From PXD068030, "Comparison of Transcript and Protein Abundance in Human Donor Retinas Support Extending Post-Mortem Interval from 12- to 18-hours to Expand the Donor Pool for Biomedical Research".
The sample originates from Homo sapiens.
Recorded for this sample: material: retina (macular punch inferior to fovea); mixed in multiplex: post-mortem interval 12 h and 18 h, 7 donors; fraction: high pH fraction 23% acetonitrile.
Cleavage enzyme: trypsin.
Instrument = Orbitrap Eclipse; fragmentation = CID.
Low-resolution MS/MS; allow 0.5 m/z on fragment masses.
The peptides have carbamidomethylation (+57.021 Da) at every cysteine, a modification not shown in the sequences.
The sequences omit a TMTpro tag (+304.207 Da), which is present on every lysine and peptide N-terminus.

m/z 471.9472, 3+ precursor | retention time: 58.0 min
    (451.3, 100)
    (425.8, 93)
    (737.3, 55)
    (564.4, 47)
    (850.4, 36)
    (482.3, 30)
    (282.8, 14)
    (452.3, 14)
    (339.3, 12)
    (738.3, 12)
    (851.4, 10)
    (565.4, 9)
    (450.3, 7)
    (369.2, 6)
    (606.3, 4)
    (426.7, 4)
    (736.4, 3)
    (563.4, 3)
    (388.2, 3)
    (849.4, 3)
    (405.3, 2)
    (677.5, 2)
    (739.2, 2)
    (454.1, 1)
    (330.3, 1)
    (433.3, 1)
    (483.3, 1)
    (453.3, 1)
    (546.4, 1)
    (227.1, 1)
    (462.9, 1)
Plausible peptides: {"MEDGLIK": "65%", "DDAMLLK": "30%"}
The fragments do not clearly separate these candidates.
Precursor neutral mass: 1412.820 Da
Fragment annotation, taking the likeliest candidate: 451.3 y1, 564.4 y2, 282.8 y2(2+), 677.5 y3, 339.3 y3(2+), 849.4 y5, 737.3 b4, 369.2 b4(2+), 850.4 b5, 482.3 b6(2+), 452.3 y1 iso1, 738.3 b4 iso1, 851.4 b5 iso1